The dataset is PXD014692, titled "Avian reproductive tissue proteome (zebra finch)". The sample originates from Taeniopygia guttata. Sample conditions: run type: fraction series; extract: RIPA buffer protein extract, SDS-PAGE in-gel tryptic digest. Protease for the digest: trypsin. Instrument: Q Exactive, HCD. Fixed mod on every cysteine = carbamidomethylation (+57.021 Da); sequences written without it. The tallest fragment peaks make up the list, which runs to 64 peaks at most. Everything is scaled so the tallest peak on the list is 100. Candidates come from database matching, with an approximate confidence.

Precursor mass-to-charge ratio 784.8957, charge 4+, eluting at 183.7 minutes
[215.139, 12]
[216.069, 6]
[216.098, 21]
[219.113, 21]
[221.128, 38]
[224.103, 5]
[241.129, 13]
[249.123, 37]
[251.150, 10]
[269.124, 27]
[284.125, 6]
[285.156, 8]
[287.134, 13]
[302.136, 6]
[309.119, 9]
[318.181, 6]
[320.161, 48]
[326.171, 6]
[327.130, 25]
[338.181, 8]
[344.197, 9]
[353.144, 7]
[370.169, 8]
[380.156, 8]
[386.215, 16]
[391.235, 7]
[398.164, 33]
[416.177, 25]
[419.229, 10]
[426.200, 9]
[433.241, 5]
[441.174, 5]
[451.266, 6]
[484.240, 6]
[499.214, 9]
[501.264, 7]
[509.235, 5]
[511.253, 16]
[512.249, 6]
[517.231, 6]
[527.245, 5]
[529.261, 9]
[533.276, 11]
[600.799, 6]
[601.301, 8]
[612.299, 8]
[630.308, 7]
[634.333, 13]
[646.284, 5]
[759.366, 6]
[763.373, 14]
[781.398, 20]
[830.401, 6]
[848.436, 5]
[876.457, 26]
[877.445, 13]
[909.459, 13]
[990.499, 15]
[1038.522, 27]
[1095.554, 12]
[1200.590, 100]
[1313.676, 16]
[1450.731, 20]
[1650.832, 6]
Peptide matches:
  GGTAEITFAVNPNDVTVHLPGHQFTFPNR	99%
Modifications: none
Elemental formula: C141H210N40O42
Calculated mass: 3135.5526 Da
Error: +0.3 ppm
Matched intensity: 77%
Backbone bonds with an ion: 14 of 28
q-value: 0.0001
From protein: Galectin (LGALS1, A0A674HPJ3)
Protein positions: 85-113
Species: Taeniopygia guttata
Precursor neutral mass: 3135.554 Da
Labelled peaks: 1200.590 = y10 | 320.161 = int(TFA) | 221.128 = int(TF-CO) | 249.123 = int(TF) | 398.164 = b5-H2O | 1038.522 = y18^2+ | 269.124 = b4-H2O | 327.130 = int(PND) | 416.177 = b5 | 216.098 = b3 | 219.113 = int(FA) | 781.398 = y6 | 1450.731 = y12 | 511.253 = b6-H2O | 386.215 = y3 | 1313.676 = y11 | 909.459 = y7 | 634.333 = y5 | 287.134 = b4 | 1095.554 = y19^2+ | 215.139 = int(IT) | 251.150 = int(HL) | 419.229 = int(TFAV) | 529.261 = b6 | 426.200 = int(PNDV) | 285.156 = int(AVN) | 338.181 = int(TVH) | 612.299 = b7-H2O | 601.301 = y10^2+ isotope | 630.308 = b7 | 501.264 = a6 | 318.181 = int(FAV) | 600.799 = y10^2+ | 759.366 = b8-H2O | 302.136 = int(TAE) | 451.266 = int(TVHL) | 830.401 = b9-H2O | 284.125 = int(TAE-H2O) | 527.245 = int(PNDVT) | 433.241 = int(ITFA) | 441.174 = int(NPND)